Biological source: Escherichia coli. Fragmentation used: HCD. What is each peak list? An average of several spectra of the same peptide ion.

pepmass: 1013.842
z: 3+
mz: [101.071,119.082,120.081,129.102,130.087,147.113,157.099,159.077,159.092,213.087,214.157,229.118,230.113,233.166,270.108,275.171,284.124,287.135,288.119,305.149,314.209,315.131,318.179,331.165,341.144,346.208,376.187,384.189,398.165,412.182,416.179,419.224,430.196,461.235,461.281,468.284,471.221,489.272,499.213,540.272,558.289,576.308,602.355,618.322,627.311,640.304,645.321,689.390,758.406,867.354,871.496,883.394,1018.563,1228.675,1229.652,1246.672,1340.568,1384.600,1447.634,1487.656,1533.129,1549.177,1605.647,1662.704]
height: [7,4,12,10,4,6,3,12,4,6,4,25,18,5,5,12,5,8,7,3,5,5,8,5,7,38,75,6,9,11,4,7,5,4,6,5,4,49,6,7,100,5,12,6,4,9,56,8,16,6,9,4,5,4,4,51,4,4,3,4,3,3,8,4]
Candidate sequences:
1. MRFGISEGMVM(+15.99)AAGPGGKDIFLLSPDAGAK (possible)
2. MRFGISEGM(+15.99)VMAAGPGGKDIFLLSPDAGAK (unlikely)
3. M(+15.99)RFGISEGMVMAAGPGGKDIFLLSPDAGAK (unlikely)
Ions assigned (first sequence):
120.081 immonium F
129.102 y1-18
130.087 y1-17
147.113 y1
213.087 internal PD
229.118 internal DI
275.171 y3
284.124 internal PDA
314.209 internal LLS
315.131 internal DAGA
318.179 internal FGI
341.144 internal PDAG
346.208 y4
376.187 internal DIF
412.182 internal PDAGA
461.235 y5
461.281 internal FLLS
489.272 internal DIFL
540.272 y6-18
558.289 y6
627.311 y7-18
645.321 y7
758.406 y8
871.496 y9
1018.563 y10
1229.652 y12-17
1246.672 y12